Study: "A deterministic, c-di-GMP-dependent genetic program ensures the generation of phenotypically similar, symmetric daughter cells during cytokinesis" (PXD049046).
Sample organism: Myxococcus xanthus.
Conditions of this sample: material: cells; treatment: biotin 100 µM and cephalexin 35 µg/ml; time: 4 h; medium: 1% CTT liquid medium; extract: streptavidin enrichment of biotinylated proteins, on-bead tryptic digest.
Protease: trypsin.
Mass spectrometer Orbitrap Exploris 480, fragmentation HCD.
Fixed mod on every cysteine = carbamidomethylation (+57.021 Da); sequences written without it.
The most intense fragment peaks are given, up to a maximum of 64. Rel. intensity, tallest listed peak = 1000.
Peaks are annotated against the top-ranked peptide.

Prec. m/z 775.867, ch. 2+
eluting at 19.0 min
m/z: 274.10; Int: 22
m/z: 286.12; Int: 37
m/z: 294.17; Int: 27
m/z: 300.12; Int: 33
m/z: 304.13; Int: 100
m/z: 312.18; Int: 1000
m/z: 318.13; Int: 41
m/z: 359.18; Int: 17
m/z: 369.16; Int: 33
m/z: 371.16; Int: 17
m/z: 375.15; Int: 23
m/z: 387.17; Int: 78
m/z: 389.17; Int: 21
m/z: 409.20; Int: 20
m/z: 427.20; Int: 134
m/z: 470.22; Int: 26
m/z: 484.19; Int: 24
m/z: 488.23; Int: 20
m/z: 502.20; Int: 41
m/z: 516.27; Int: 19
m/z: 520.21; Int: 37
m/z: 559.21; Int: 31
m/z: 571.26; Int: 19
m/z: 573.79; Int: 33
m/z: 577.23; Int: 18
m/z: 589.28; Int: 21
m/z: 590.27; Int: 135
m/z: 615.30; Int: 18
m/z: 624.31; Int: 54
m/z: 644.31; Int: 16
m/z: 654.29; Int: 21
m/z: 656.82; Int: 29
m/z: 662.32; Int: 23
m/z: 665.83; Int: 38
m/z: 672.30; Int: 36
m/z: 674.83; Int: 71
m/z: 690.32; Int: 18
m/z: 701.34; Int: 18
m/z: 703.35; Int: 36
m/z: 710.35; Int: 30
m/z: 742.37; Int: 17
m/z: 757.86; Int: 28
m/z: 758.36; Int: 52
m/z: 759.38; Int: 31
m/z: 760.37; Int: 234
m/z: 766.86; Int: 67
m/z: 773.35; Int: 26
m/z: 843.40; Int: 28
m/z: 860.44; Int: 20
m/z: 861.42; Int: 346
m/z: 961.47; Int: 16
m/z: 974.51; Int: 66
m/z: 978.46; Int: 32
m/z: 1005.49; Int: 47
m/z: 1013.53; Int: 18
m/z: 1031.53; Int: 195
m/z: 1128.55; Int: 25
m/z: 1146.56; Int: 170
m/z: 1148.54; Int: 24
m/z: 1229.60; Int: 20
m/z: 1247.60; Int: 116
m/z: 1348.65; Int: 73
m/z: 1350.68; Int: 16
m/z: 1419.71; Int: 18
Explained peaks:
312.18	y2 +HR
427.20	y3 +N(deam)
590.27	y4 +Y
703.35	y5 +L
760.37	y6 +G
861.42	y7 +T
974.51	y8 +L
1031.53	y9 +G
516.27	y9^2+
1146.56	y10 +D
573.79	y10^2+
1247.60	y11 +T
624.31	y11^2+
1348.65	y12 +T
674.83	y12^2+
710.35	y13^2+ +A
304.13	b3 +MAT
520.21	b5 +TD
577.23	b6 +G
690.32	b7 +L
961.47	b10 +TGL
294.17	y2-18
409.20	y3-18
843.40	y7-18
1013.53	y9-18
1128.55	y10-18
1229.60	y11-18
615.30	y11-18^2+
665.83	y12-18^2+
701.34	y13-18^2+
286.12	b3-18
387.17	b4-18
502.20	b5-18
672.30	b7-18
773.35	b8-18
662.32	a7
766.86	p-18^2+
274.10	int. TDG
300.12	int. TTD-18
318.13	int. TTD
389.17	int. ATTD
Ranked matches:
1. MATTDGLTGLYN(deam)HR | high
Modified residues: deamidation on N12
Formula: C65H103N19O23S
Calculated monoisotopic mass: 1549.7195 Da
Share of listed intensity explained: 86%
Cleavages seen: 12 of 13
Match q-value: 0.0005